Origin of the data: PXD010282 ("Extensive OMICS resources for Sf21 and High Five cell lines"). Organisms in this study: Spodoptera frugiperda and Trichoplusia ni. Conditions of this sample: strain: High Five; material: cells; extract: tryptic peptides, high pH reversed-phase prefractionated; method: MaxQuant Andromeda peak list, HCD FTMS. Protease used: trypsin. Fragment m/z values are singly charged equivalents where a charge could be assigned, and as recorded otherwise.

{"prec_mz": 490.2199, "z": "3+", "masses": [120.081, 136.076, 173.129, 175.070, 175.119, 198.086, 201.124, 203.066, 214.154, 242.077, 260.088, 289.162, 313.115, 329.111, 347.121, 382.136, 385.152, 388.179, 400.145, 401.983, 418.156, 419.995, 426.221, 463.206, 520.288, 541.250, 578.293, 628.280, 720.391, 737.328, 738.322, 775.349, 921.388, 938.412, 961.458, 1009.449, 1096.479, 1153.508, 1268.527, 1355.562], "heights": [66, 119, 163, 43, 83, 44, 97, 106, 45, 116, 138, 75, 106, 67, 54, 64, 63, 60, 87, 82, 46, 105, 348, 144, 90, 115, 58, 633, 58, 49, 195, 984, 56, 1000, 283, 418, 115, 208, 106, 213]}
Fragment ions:
y1: 175.119
y2: 289.162
y3: 426.221
y4: 541.250
y5: 628.280
y6: 775.349
y6^2+: 388.179
y7: 938.412
y8: 1009.449
y9: 1096.479
y10: 1153.508
y11: 1268.527
y12: 1355.562
b2: 201.124
y7-NH3: 921.388
a2: 173.129
int(SD-CO): 175.070
int(SD): 203.066
int(SDG-H2O): 242.077
int(SDG): 260.088
int(SDGS): 347.121
immonium F: 120.081
immonium Y: 136.076
Interpretation: ISDGSAYFSDHNR [0.99]
Chemical formula: C62H89N19O23
Monoisotopic mass: 1467.6379 Da
Mass error: +0.0 ppm
Backbone bonds with an ion: 12 of 12
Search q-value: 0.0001
Protein: Coiled-coil domain-containing protein 102A-like (LOC113494335, A0A7E5VJG4)